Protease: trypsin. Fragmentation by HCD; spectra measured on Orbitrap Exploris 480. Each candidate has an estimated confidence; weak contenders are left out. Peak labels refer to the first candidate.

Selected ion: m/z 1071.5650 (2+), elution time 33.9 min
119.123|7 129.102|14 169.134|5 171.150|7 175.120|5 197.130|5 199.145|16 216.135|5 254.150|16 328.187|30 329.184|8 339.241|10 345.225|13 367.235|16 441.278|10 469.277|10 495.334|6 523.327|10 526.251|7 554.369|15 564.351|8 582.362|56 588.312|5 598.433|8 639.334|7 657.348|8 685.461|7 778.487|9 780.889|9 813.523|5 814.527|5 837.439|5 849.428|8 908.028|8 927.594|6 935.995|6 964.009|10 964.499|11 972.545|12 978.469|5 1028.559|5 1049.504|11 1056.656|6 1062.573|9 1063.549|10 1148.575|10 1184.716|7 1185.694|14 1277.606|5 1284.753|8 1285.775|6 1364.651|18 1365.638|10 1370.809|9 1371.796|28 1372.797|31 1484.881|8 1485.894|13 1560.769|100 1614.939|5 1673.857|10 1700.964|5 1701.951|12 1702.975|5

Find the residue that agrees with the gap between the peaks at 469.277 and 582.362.
The gap amounts to 113.085; the matching residue is leucine or isoleucine (L/I) at residue mass 113.084.

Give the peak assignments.
175.120 y1 +R, 345.225 y3 +VA, 588.312 y6 +GAD, 849.428 y8 +NF, 978.469 y9 +E, 1049.504 y10 +A, 1148.575 y11 +V, 1277.606 y12 +E, 1364.651 y13 +S, 1560.769 y15 +PV, 780.889 y15++, 1673.857 y16 +L, 837.439 y16++, 964.009 y19++ +GPV, 216.135 b2 +SK, 469.277 b5 +GPV, 582.362 b6 +L, 778.487 b8 +PV, 564.351 b6-H2O, 554.369 a6, 1062.573 parent-H2O++, 169.134 internal PV-CO, 197.130 internal PV, 254.150 internal GPV, 367.235 internal GPVL

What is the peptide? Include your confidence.
SKGPVLPVSEVAENFGADVAR (0.99)
Further peaks fit a co-eluting peptide: VVEISEISVEEIQSPILKK (2+, m/z 1070.61): 199.145 b2, 328.187 b3, 598.433 y5, 657.348 b6, 685.461 y6, 813.523 y7